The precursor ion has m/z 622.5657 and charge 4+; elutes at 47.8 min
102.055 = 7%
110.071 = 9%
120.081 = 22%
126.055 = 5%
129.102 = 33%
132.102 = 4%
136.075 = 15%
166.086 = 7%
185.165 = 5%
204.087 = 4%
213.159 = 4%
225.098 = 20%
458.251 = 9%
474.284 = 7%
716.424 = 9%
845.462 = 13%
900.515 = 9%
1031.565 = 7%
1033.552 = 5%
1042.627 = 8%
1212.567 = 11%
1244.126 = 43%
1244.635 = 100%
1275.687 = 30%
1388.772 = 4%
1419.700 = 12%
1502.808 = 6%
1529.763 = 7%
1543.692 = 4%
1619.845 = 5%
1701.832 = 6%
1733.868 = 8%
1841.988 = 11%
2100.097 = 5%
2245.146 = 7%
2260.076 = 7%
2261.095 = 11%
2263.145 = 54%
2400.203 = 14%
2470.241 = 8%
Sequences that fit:
1. SHYEEGPGKNLPFSVENKWRL: 99%
Modified residues: none
Molecular formula: C113H167N31O33
Error: -0.2 ppm
Explained intensity: 72%
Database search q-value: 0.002
From protein: Cytochrome c oxidase subunit 7C, mitochondrial (Cox7c, P17665)
Organism: Mus musculus
Observed mass: 2486.234 Da
Interpreted peaks:
102.055 → imm(E)
110.071 → imm(H)
120.081 → imm(F)
132.102 → y1+
136.075 → imm(Y)
225.098 → b2+
474.284 → y3+
716.424 → y5+
845.462 → y6+
1031.565 → y8+
1212.567 → b11+
1244.126 → precursor++
1244.635 → precursor++ isotope
1275.687 → y10+
1388.772 → y11+
1502.808 → y12+
1543.692 → b14+
1841.988 → y16+
2100.097 → y18+
2245.146 → y19-H2O+
2263.145 → y19+
2400.203 → y20+

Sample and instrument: Species of origin: Mus musculus. The sample: extract: 80% acetonitrile supernatant, HLB solid phase extraction, reduced and alkylated peptides. Digestion: none; peptides measured without protease treatment. Recorded on Q Exactive.